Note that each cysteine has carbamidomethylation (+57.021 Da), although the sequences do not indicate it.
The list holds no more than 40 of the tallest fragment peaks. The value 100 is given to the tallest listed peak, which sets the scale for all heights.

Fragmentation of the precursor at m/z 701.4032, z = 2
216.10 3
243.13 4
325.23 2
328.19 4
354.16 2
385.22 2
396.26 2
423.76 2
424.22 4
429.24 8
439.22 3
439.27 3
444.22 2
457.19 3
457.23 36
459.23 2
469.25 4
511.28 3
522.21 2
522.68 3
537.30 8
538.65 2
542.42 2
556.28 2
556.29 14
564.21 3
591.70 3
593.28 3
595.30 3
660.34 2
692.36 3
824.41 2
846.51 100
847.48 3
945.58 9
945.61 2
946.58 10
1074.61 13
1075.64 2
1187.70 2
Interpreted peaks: {"y_4": 424.22, "y_5": 537.30, "y_8": 846.51, "y_8++": 423.76, "y_9": 945.58, "y_10": 1074.61, "y_11": 1187.70, "b_3": 328.19, "b_4": 457.23, "b_5": 556.29, "b_4-H2O": 439.22, "b_8-H2O": 847.48, "y_9 13C": 946.58}
Ranking:
  DVIEVPLVLGGYK [confident, 99%]
Molecular formula: C66H108N14O19
Monoisotopic mass: 1400.7915 Da
Explained intensity: 74%
Protein's organism: Caulobacter vibrioides
Precursor neutral mass: 1400.792 Da

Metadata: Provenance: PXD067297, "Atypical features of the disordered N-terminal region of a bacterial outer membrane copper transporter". Taxonomy: Caulobacter vibrioides NA1000. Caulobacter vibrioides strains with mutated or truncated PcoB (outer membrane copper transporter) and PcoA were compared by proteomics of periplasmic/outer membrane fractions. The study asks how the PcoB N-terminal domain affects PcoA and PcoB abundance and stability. Recorded for this sample: strain: NA1000; medium: PYE. The protease used was trypsin. Note that the instrument was timsTOF Pro.